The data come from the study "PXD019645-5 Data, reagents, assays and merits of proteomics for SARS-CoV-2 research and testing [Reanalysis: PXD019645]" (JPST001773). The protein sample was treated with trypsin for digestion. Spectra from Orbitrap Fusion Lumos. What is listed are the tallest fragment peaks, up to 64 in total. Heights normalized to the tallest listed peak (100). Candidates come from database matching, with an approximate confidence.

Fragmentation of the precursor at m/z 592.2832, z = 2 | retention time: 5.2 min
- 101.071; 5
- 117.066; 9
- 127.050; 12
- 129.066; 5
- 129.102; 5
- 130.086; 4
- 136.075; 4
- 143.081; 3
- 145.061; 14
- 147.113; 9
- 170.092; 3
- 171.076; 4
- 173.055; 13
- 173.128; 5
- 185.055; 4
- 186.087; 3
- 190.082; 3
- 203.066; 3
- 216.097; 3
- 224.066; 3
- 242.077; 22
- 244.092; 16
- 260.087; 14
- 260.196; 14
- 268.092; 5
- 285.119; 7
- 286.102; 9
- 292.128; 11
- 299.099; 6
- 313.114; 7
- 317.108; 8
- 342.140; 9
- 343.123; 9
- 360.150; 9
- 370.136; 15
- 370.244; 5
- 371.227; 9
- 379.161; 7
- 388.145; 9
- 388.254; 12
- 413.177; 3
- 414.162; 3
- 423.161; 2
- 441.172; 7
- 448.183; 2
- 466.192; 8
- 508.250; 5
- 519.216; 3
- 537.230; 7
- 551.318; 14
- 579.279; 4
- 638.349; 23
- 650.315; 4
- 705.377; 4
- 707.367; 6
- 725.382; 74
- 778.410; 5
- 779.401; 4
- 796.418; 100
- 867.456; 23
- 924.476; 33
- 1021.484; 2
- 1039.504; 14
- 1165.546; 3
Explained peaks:
| m/z | ion |
|---|---|
| 101.071 | immonium Q |
| 117.066 | a2 |
| 127.050 | b2-H2O |
| 129.066 | int GA |
| 129.102 | y1-H2O |
| 130.086 | y1-NH3 |
| 136.075 | immonium Y |
| 143.081 | int AA |
| 145.061 | b2 |
| 147.113 | y1 |
| 173.055 | int DG |
| 185.055 | int SD-H2O |
| 203.066 | int SD |
| 242.077 | b3-H2O |
| 244.092 | int DGA |
| 260.087 | b3 |
| 260.196 | y2 |
| 292.128 | int YQ |
| 299.099 | b4-H2O |
| 317.108 | b4 |
| 360.150 | a5 |
| 370.136 | b5-H2O |
| 370.244 | y3-H2O |
| 371.227 | y3-NH3 |
| 379.161 | int SYQ |
| 388.145 | b5 |
| 388.254 | y3 |
| 441.172 | b6-H2O |
| 466.192 | int SSYQ |
| 551.318 | y4 |
| 638.349 | y5 |
| 707.367 | y6-H2O |
| 725.382 | y6 |
| 778.410 | y7-H2O |
| 796.418 | y7 |
| 867.456 | y8 |
| 924.476 | y9 |
| 1021.484 | y10-H2O |
| 1039.504 | y10 |
Leading candidate: GSDGAASSYQLK
Confidence in the match: 99%
Mods: none; Molecular formula: C49H78N14O20; Calculated monoisotopic mass: 1182.5517 Da; Error: +0.1 ppm; Residues the ladder does not order: G1-S2